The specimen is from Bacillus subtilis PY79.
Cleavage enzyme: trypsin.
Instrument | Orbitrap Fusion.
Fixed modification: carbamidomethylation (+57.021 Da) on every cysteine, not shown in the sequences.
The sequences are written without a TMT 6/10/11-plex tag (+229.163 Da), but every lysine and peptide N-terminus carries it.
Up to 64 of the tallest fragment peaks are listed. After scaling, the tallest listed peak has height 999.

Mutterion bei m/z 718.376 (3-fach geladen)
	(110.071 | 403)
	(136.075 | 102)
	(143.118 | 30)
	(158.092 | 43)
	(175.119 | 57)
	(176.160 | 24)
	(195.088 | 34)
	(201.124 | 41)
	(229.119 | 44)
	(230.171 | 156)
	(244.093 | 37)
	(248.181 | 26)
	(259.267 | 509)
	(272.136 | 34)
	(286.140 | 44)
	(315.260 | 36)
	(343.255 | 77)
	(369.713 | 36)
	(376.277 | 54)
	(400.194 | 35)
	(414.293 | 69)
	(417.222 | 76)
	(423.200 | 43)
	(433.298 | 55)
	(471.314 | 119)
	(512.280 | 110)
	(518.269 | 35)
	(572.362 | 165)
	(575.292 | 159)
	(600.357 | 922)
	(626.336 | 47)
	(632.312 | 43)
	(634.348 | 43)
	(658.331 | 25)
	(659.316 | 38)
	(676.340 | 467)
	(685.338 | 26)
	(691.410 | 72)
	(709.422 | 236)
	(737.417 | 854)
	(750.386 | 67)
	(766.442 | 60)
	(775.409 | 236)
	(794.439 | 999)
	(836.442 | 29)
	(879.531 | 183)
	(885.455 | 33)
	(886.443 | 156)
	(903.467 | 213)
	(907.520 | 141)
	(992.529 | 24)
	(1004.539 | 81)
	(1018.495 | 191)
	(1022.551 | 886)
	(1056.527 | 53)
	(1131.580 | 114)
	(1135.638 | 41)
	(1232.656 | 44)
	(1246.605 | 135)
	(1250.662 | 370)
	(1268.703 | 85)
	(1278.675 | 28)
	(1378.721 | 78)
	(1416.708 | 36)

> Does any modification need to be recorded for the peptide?
No, there is none to report.

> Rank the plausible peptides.
LAGEHGIDLDQVTGTGAGGR (almost certain, 99%)

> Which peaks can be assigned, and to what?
{"794.439": "b6", "600.357": "b4", "1022.551": "b8", "737.417": "b5", "676.340": "y8", "110.071": "immonium H", "1250.662": "b10", "709.422": "a5", "775.409": "y9", "903.467": "y10", "1018.495": "y11", "879.531": "a7", "572.362": "a4", "575.292": "y7", "886.443": "y10-NH3", "230.171": "tag ion", "907.520": "b7", "1246.605": "y13", "471.314": "b3", "1131.580": "y12", "1004.539": "b8-H2O", "1378.721": "b11", "343.255": "b1", "417.222": "y5", "414.293": "b2", "766.442": "a6", "175.119": "y1", "286.140": "GID internal", "1232.656": "b10-H2O", "229.119": "ID internal", "423.200": "HGID internal", "158.092": "y1-NH3", "1135.638": "b9", "201.124": "VT internal", "659.316": "y8-NH3", "244.093": "DQ internal", "1416.708": "y15", "315.260": "a1", "518.269": "y6", "400.194": "y5-NH3", "272.136": "y3-NH3", "195.088": "HG internal", "885.455": "y10-H2O", "658.331": "y8-H2O"}

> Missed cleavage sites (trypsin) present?
It has none.

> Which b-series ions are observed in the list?
b1, b2, b3, b4, b5, b6, b7, b8, b9, b10 and b11.

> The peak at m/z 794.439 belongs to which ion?
You are looking at b6 at m/z 794.439, which corresponds to the first 6 residues (LAGEHG), charge 1+.